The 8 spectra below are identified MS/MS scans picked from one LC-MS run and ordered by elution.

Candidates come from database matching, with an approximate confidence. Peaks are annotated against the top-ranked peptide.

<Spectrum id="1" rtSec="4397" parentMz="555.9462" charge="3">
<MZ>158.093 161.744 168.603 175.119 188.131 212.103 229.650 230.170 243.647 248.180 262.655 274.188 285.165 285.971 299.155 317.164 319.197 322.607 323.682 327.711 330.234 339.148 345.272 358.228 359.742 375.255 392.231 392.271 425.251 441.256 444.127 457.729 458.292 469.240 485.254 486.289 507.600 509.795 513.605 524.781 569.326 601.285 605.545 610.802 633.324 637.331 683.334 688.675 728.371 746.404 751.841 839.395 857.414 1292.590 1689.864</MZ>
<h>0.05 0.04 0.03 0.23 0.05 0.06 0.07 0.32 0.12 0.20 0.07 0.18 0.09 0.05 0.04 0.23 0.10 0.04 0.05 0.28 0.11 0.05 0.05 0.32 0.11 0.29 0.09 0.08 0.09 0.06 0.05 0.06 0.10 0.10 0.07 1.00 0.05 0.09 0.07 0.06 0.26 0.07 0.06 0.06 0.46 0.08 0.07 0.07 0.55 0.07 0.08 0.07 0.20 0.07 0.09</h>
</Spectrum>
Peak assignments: 175.119 = y1 +R, 274.188 = y2 +V, 358.228 = b1 +(+229.16)-Q, 486.289 = b2 +Q, 633.324 = b3 +M(+15.99), 746.404 = b4 +L, 158.093 = y1-NH3, 569.326 = b3-CH4SO, 330.234 = a1, 458.292 = a2, 230.170 = cleaved tag
Proposed peptides:
1) (+229.16)-QQM(+15.99)LEWEMAVR (confident, 98%)
Modified residues: a TMT 6/10/11-plex tag on the N-terminus and oxidation on M3
Mass error: -3.0 ppm
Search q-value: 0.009

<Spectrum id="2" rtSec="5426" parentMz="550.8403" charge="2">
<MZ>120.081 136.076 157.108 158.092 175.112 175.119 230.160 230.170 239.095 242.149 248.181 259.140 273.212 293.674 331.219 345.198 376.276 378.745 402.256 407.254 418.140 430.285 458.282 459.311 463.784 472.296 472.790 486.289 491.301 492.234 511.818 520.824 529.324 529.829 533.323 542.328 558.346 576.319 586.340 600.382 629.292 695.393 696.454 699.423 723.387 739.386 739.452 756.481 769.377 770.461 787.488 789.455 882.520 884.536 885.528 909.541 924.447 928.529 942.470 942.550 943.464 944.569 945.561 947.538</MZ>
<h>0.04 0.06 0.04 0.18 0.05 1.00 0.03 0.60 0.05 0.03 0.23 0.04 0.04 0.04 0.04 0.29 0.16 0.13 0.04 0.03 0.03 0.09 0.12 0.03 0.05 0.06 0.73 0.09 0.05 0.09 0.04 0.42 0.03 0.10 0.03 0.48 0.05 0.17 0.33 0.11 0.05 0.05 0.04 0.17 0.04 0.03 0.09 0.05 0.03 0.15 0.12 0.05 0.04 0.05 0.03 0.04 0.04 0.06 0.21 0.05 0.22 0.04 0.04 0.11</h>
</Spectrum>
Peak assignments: 175.119 = y1 +R, 331.219 = y2 +R, 402.256 = y3 +A, 756.481 = y6 +IQL, 378.745 = y6++, 345.198 = b1 +(+229.16)-D, 458.282 = b2 +I, 586.340 = b3 +Q, 699.423 = b4 +L, 770.461 = b5 +A, 463.784 = b6++ +R, 157.108 = y1-H2O, 158.092 = y1-NH3, 739.452 = y6-NH3, 909.541 = b6-NH3, 430.285 = a2, 558.346 = a3, 542.328 = parent-NH3++, 242.149 = internal IQ, 230.170 = cleaved tag
Proposed peptides:
1) (+229.16)-DIQLARR (fairly confident, 95%)
Modified residues: a TMT 6/10/11-plex tag on the N-terminus
Mass error: -0.4 ppm
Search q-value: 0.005

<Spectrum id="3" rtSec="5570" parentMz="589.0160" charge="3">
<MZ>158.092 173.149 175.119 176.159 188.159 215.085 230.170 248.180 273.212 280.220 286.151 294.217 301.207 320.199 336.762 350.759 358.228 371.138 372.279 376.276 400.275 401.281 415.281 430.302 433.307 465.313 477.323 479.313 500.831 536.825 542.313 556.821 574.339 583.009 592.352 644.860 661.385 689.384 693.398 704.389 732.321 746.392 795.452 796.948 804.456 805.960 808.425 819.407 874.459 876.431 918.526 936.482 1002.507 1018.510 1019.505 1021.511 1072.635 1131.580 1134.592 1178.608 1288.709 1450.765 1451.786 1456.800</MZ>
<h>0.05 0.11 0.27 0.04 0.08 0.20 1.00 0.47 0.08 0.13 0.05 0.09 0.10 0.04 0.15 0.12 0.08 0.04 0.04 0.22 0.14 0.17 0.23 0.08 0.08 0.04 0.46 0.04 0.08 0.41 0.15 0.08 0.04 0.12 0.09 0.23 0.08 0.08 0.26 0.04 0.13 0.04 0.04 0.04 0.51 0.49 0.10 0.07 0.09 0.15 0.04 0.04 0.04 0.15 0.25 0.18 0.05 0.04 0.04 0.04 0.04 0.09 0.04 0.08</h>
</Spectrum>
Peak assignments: 376.276 = y1 +K(+229.16), 477.323 = y2 +T, 592.352 = y3 +D, 693.398 = y4 +T, 808.425 = y5 +D, 936.482 = y6 +Q, 1178.608 = y8 +IE, 294.217 = b1++ +(+229.16)-K(+229.16), 350.759 = b2++ +I, 415.281 = b3++ +E, 479.313 = b4++ +Q, 1072.635 = b5 +D, 536.825 = b5++, 1288.709 = b7 +TD, 644.860 = b7++, 574.339 = y3-H2O, 583.009 = parent-H2O+++, 230.170 = cleaved tag
Proposed peptides:
1) (+229.16)-K(+229.16)IEQDTDTK(+229.16) (confident, 99%)
Modified residues: a TMT 6/10/11-plex tag on the N-terminus, a TMT 6/10/11-plex tag on K1 and a TMT 6/10/11-plex tag on K9
Mass error: +1.4 ppm
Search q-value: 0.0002

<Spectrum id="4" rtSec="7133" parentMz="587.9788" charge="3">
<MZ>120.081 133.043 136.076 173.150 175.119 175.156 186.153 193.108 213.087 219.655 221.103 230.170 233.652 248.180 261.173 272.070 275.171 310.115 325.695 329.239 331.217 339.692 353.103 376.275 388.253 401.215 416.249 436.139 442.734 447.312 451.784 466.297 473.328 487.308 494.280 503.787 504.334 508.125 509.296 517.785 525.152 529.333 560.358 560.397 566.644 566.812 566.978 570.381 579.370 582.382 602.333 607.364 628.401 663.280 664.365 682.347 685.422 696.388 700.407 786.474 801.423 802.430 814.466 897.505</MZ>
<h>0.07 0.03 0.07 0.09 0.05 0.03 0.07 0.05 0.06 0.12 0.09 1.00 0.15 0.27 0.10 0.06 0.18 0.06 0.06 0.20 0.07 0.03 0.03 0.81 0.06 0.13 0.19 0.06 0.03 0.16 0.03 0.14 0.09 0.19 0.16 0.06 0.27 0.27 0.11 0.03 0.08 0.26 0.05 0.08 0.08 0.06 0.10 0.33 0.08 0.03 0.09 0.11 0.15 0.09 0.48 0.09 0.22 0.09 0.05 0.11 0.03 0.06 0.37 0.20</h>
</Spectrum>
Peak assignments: 376.275 = y1 +K(+229.16), 504.334 = y2 +Q, 664.365 = y3 +C(+57.02), 801.423 = y4 +H, 401.215 = y4++, 416.249 = b1 +(+229.16)-W, 529.333 = b2 +L, 628.401 = b3 +V, 685.422 = b4 +G, 814.466 = b5 +E, 487.308 = y2-NH3, 897.505 = b6-CH4SO, 388.253 = a1, 786.474 = a5, 566.644 = parent-CH4SO+++, 133.043 = C(cam) immonium, 230.170 = cleaved tag, 566.978 = parent-CH4SO+++ 13C
Proposed peptides:
1) (+229.16)-WLVGEM(+15.99)HC(+57.02)QK(+229.16) (confident, 99%)
Modified residues: a TMT 6/10/11-plex tag on the N-terminus, oxidation on M6, carbamidomethylation on C8 and a TMT 6/10/11-plex tag on K10
Mass error: +2.2 ppm
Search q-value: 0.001

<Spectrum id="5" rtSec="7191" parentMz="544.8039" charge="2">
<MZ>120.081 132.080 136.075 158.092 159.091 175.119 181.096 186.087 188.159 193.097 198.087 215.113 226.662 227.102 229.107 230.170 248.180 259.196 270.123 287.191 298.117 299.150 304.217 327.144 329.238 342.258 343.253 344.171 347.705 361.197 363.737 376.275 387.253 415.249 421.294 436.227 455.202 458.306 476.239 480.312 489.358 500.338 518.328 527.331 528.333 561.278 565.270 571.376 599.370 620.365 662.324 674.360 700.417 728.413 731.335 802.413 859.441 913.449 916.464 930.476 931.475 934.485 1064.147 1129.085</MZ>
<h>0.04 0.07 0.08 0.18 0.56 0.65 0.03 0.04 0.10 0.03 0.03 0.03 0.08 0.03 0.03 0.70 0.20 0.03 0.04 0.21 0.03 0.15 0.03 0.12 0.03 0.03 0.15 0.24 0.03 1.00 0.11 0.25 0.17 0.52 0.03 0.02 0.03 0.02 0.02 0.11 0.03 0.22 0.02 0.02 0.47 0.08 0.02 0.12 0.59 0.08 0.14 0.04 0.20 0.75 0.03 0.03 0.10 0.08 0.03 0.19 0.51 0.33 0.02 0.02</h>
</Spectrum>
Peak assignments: 175.119 = y1 +R, 361.197 = y2 +W, 561.278 = y4 +AE, 674.360 = y5 +L, 802.413 = y6 +Q, 287.191 = b1 +(+229.16)-G, 415.249 = b2 +Q, 528.333 = b3 +L, 599.370 = b4 +A, 728.413 = b5 +E, 158.092 = y1-NH3, 344.171 = y2-NH3, 259.196 = a1, 387.253 = a2, 500.338 = a3, 571.376 = a4, 700.417 = a5, 159.091 = W immonium, 230.170 = cleaved tag
Proposed peptides:
1) (+229.16)-GQLAEWR (confident, 99%)
Modified residues: a TMT 6/10/11-plex tag on the N-terminus
Mass error: -4.1 ppm
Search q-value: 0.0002

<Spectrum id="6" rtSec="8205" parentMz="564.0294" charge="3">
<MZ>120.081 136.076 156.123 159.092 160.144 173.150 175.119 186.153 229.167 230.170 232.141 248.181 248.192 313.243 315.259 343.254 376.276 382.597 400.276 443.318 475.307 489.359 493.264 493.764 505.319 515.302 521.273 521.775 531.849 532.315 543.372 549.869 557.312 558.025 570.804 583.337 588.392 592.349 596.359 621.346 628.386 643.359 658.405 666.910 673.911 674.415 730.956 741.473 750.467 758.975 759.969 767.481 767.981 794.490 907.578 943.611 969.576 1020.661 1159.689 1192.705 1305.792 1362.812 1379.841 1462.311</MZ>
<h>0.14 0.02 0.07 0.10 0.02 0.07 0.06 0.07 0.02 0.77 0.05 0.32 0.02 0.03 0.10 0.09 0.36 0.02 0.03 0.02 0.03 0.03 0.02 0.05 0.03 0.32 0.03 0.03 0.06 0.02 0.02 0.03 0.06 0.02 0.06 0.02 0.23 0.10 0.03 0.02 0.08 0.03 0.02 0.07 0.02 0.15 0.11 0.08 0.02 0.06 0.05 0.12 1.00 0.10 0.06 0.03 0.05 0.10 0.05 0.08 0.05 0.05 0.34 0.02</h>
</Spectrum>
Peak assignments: 376.276 = y1 +K(+229.16), 505.319 = y2 +E, 592.349 = y3 +S, 475.307 = y4++ +K(+229.16), 531.849 = y5++ +I, 588.392 = y6++ +I, 674.415 = y8++ +GD, 343.254 = b1 +(+229.16)-I, 400.276 = b2 +G, 515.302 = b3 +D, 628.386 = b4 +I, 741.473 = b5 +I, 549.869 = b6++ +K(+229.16), 315.259 = a1, 558.025 = parent-H2O+++, 230.170 = cleaved tag
Proposed peptides:
1) (+229.16)-IGDIIK(+229.16)SEK(+229.16) (confident, 99%)
Modified residues: a TMT 6/10/11-plex tag on the N-terminus, a TMT 6/10/11-plex tag on K6 and a TMT 6/10/11-plex tag on K9
Mass error: +1.1 ppm
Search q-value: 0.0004

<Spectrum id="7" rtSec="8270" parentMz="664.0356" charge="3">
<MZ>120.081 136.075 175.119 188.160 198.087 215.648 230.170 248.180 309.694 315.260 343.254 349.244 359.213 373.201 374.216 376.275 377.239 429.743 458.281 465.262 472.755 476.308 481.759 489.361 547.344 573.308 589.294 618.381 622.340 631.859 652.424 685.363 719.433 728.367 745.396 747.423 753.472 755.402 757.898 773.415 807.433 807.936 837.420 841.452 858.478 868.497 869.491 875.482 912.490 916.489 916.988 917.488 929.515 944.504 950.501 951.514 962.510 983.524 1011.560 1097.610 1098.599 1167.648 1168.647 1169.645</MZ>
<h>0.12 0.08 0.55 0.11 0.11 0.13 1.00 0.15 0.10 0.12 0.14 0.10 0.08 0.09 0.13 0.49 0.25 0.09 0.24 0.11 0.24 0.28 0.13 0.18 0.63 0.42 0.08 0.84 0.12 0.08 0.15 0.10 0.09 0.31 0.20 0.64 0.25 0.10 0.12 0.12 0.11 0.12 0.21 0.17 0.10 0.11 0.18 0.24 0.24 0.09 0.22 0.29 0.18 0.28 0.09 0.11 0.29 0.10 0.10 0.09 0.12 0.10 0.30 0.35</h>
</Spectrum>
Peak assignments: 175.119 = y1 +R, 215.648 = y3++ +VR, 745.396 = y6 +GEE, 373.201 = y6++, 858.478 = y7 +L, 429.743 = y7++, 929.515 = y8 +A, 465.262 = y8++, 622.340 = y11++ +QSV, 757.898 = y14++ +AAE, 807.433 = y15++ +V, 377.239 = b1 +(+229.16)-F, 476.308 = b2 +V, 547.344 = b3 +A, 618.381 = b4 +A, 747.423 = b5 +E, 875.482 = b6 +Q, 962.510 = b7 +S, 728.367 = y6-NH3, 841.452 = y7-NH3, 912.490 = y8-NH3, 1011.560 = y9-NH3, 1097.610 = y10-H2O, 1098.599 = y10-NH3, 944.504 = b7-H2O, 349.244 = a1, 719.433 = a5, 120.081 = F immonium, 230.170 = cleaved tag, 807.936 = y15++ 13C
Proposed peptides:
1) (+229.16)-FVAAEQSVALGEEVRR (confident, 99%)
Modified residues: a TMT 6/10/11-plex tag on the N-terminus
Mass error: +0.2 ppm
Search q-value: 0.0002
Probable co-eluting peptide: (+229.16)-LDDTYIK(+229.16) (2+, m/z 663.39): 376.275 = y1, 458.281 = b2, 489.361 = y2, 573.308 = b3, 652.424 = y3, 753.472 = y4, 837.420 = b5, 868.497 = y5, 950.501 = b6, 983.524 = y6

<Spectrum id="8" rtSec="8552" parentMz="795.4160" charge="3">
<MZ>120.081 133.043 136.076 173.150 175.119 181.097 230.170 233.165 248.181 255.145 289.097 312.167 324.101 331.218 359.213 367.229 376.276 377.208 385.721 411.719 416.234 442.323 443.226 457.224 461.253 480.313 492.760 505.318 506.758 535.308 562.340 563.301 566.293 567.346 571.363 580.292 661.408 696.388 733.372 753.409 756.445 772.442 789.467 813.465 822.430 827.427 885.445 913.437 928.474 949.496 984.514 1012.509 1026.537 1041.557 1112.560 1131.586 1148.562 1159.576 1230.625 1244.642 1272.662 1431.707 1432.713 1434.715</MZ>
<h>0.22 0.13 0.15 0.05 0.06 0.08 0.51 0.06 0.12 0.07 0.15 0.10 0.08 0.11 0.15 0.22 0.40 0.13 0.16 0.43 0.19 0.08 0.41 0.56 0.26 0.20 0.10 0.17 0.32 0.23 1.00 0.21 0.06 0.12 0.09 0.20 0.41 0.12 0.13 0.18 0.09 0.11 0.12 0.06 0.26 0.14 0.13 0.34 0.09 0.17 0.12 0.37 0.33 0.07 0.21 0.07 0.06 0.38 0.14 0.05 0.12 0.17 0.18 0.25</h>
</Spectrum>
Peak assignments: 376.276 = y1 +K(+229.16), 505.318 = y2 +E, 562.340 = y3 +G, 661.408 = y4 +V, 789.467 = y5 +Q, 949.496 = y6 +C(+57.02), 1112.560 = y7 +Y, 367.229 = b1 +(+229.16)-H, 480.313 = b2 +I, 567.346 = b3 +S, 696.388 = b4 +E, 753.409 = b5 +G, 377.208 = b5++, 913.437 = b6 +C(+57.02), 457.224 = b6++, 1012.509 = b7 +V, 506.758 = b7++, 1159.576 = b8 +F, 580.292 = b8++, 1272.662 = b9 +I, 772.442 = y5-NH3, 885.445 = a6, 984.514 = a7, 1131.586 = a8, 289.097 = internal C(+57.02)Q, 324.101 = internal YC(+57.02), 120.081 = F immonium, 133.043 = C(cam) immonium, 136.076 = Y immonium, 230.170 = cleaved tag
Proposed peptides:
1) (+229.16)-HISEGC(+57.02)VFIYC(+57.02)QVGEK(+229.16) (fairly confident, 90%)
Modified residues: a TMT 6/10/11-plex tag on the N-terminus, carbamidomethylation on C6, carbamidomethylation on C11 and a TMT 6/10/11-plex tag on K16
Mass error: +8.0 ppm

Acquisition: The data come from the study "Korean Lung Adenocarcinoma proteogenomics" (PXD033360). Sample origin: Homo sapiens. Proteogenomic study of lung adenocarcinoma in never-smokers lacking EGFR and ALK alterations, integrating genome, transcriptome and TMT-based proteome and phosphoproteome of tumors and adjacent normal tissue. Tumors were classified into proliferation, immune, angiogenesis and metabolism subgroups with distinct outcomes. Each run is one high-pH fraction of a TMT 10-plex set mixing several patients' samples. Sample conditions: material: lung tissue; clinical group: never-smoker lung adenocarcinoma without EGFR or ALK alteration; extract: tryptic peptides, high-pH reversed-phase fraction, global proteome; fraction: 16. Digested with trypsin. Tandem mass spectra were obtained on Q Exactive by means of HCD fragmentation.